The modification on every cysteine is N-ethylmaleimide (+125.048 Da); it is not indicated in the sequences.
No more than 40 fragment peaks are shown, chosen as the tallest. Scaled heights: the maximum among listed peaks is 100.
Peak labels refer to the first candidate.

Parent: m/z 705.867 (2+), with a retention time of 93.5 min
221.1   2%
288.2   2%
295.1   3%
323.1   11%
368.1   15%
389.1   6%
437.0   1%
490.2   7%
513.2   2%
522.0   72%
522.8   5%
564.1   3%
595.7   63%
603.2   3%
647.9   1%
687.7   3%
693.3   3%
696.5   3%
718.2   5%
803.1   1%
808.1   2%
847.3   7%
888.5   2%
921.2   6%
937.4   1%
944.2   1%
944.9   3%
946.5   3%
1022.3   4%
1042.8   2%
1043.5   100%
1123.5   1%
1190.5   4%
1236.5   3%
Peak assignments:
- 288.2: y2 +LR
- 389.1: y3 +T
- 490.2: y4 +T
- 603.2: y5 +L
- 718.2: y6 +D
- 847.3: y7 +E
- 946.5: y8 +V
- 1043.5: y9 +P
- 522.0: y9++
- 1190.5: y10 +F
- 595.7: y10++
- 368.1: b3 +GYF
- 564.1: b5 +PV
- 693.3: b6 +E
- 808.1: b7 +D
- 921.2: b8 +L
- 1022.3: b9 +T
- 1123.5: b10 +T
- 1236.5: b11 +L
Candidate peptides:
1. GYFPVEDLTTLR (confident, 99%)
Molecular formula: C65H99N15O20
Calculated mass: 1409.7191 Da
Share of listed intensity explained: 88%
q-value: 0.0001

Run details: enzyme=trypsin. Fragmentation was carried out by CID, with Orbitrap Fusion Lumos as the instrument. Expect fragment mass errors of up to 0.5 m/z.